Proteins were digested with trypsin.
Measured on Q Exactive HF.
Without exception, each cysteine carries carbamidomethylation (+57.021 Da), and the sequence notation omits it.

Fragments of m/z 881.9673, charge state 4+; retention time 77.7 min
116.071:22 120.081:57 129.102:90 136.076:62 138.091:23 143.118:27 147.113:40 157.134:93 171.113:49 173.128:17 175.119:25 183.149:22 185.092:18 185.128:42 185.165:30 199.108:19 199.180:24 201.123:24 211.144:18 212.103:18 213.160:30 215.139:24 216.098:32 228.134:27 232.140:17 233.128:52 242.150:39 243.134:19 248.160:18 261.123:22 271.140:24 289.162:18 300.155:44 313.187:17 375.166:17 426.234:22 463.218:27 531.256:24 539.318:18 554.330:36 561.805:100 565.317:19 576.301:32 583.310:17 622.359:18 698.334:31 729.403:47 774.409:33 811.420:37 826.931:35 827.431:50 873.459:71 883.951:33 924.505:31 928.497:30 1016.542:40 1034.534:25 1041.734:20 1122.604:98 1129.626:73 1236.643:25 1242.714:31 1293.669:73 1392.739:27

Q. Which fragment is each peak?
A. 147.113 -> y1, 248.160 -> y2, 583.310 -> y5, 698.334 -> y6, 811.420 -> y7, 924.505 -> y8, 1122.604 -> y10, 561.805 -> y10^2+, 1236.643 -> y11, 1293.669 -> y12, 1392.739 -> y13, 826.931 -> y15^2+, 883.951 -> y16^2+, 1034.534 -> y19^2+, 185.128 -> b2, 300.155 -> b3, 463.218 -> b4, 576.301 -> b5, 1016.542 -> b10, 1129.626 -> b11, 565.317 -> b11^2+, 1242.714 -> b12, 729.403 -> b14^2+, 129.102 -> y1-H2O, 116.071 -> y2-NH3^2+, 928.497 -> b18-NH3^2+, 157.134 -> a2, 171.113 -> int(PT-CO), 173.128 -> int(SI-CO), 199.108 -> int(PT), 201.123 -> int(SI), 212.103 -> int(NP), 215.139 -> int(TL), 216.098 -> int(NT), 228.134 -> int(IN), 233.128 -> int(PY-CO), 261.123 -> int(PY), 271.140 -> int(VGN), 375.166 -> int(NPY), 426.234 -> int(NPTL), 531.256 -> int(PYVGN), 539.318 -> int(PGSAII), 136.076 -> imm. Y, 827.431 -> y15^2+ 13C

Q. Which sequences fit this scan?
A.
  AIDYLKPGSAIINTTSINPYVGNPTLIDYTATK (confident)